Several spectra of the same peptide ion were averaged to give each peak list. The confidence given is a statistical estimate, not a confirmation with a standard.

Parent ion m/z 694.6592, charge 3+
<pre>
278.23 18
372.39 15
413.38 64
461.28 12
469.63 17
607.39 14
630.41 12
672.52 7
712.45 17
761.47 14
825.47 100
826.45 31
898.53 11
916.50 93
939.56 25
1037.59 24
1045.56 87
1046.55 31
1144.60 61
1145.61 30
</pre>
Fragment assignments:
278.23,y2
413.38,b7(2+)
469.63,b8(2+)
607.39,b5
825.47,b7
826.45,b7 iso1
898.53,y8-H2O
916.50,y8
1037.59,b9
1045.56,y9
1046.55,y9 iso1
1144.60,y10
1145.61,y10 iso1
Peptide call: IQNHNM[Oxidation]ALVETEGSYTMK, probability 90%
Elemental formula: C87H140N24O31S2
Calculated monoisotopic mass: 2080.9558 Da
Intensity explained: 85%
Bonds covered: 6 of 17
Stretches of unproven order: I1-N5, M6-A7, T11-T16, M17-K18

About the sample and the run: The material is from Zea mays. Fragmentation: HCD. Fragment masses are of low resolution, good to about 0.5 m/z.